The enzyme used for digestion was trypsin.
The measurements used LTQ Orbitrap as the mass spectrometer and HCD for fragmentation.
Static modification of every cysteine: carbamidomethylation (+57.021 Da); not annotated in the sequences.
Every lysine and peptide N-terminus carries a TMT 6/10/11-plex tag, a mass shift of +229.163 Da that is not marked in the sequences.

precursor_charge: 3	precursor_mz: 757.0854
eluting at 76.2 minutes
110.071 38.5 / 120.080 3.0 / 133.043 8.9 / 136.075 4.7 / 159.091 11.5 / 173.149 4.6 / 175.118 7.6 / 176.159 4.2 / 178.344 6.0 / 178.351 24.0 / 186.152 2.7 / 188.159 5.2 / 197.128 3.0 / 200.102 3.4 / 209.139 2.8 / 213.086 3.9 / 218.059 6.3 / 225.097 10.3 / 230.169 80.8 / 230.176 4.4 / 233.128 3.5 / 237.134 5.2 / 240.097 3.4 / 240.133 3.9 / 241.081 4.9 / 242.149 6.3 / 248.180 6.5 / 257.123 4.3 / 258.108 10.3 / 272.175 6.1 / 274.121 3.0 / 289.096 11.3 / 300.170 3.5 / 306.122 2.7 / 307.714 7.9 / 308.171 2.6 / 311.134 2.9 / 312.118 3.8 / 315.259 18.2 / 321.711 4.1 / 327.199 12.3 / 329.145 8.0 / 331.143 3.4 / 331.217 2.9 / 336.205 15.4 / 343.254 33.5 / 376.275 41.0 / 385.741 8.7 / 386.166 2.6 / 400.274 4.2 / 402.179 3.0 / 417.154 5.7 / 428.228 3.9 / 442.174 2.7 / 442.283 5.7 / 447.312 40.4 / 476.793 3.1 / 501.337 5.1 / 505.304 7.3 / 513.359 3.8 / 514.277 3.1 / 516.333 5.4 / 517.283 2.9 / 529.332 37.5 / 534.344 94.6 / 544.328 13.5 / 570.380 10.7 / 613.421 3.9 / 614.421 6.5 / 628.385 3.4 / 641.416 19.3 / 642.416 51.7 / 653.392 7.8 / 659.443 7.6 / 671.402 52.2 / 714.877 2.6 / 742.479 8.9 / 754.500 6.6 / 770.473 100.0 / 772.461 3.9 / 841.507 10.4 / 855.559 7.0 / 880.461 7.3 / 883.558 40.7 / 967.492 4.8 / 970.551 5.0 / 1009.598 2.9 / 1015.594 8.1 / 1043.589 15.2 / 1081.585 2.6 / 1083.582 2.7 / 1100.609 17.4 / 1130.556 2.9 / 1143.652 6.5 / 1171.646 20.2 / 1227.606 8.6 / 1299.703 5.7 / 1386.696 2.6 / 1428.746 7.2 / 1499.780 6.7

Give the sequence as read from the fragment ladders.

Precursor m/z 757.0854 at 3+ works out to 2268.234 Da neutral mass.

y series | from C-terminus | start H2O + H+ (19.018):
y1 376.275: +357.257 = K(+229.16)
y2 447.312: +71.037 = A
y3 534.344: +87.032 = S
y4 671.402: +137.058 = H
y6 841.507: +170.105 = maybe A + V, or G + L/I; order not shown
y7 970.551: +129.044 = E
y ion 1386.696: +416.145 = residues left unassigned
How far from the last y ion to MH+? 882.55 = residues left unassigned

b ladder, read from the N-terminal end, beginning with a proton (1.007):
b1 343.254: +342.247 = L/I with the terminal +229.16
b2 529.332: +186.078 = W
b3 642.416: +113.084 = L/I
b4 770.473: +128.057 = Q
b5 883.558: +113.085 = L/I
b6 1043.589: +160.031 = C(+57.02)
b7 1100.609: +57.020 = G
b8 1171.646: +71.037 = A
b9 1299.703: +128.057 = Q
b10 1428.746: +129.043 = E
b11 1499.780: +71.034 = A

Given the precursor mass, the b ion at 1499.780 and the y ion at 671.402 break bonds that are 99.07 apart: V

Calculated mass 2268.245 Da; matched peptide IWLQLCGAQEAVHSAK. Telling L from I takes more than these masses.

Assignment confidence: very high
Peak labels: {"110.071": "Imm-H", "133.043": "Imm-C(cam)", "159.091": "Imm-W", "200.102": "internal AQ", "209.139": "internal VH-28", "218.059": "internal CG", "225.097": "internal HS", "230.169": "intact tag", "237.134": "internal VH", "240.097": "internal QE-18", "242.149": "internal LQ", "257.123": "internal GAQ", "258.108": "internal QE", "272.175": "internal WL-28", "274.121": "internal LC", "289.096": "internal CGA", "300.170": "internal WL", "308.171": "internal AVH", "311.134": "internal AQE-18", "315.259": "a1", "327.199": "y4-18(2+)", "329.145": "internal AQE", "331.143": "internal LCG", "336.205": "y4(2+)", "343.254": "b1", "376.275": "y1", "385.741": "y5(2+)", "386.166": "internal GAQE", "402.179": "internal QLC", "417.154": "internal CGAQ", "428.228": "internal WLQ", "447.312": "y2", "501.337": "a2", "516.333": "y3-18", "529.332": "b2", "534.344": "y3", "614.421": "a3", "642.416": "b3", "653.392": "y4-18", "671.402": "y4", "742.479": "a4", "770.473": "b4", "841.507": "y6", "855.559": "a5", "883.558": "b5", "970.551": "y7", "1015.594": "a6", "1043.589": "b6", "1081.585": "y8-17", "1083.582": "b7-17", "1100.609": "b7", "1143.652": "a8", "1171.646": "b8", "1299.703": "b9", "1386.696": "y11", "1428.746": "b10", "1499.780": "b11"}
Probable second peptide in the scan: GLLGALTSTPYSPTQHLER, 3+, precursor 757.42. Ions: y1 175.118, b2 400.274, b3 513.359, b4 570.380, b5 641.416, b6 754.500, y7 880.461, y8 967.492, y9 1130.556, y10 1227.606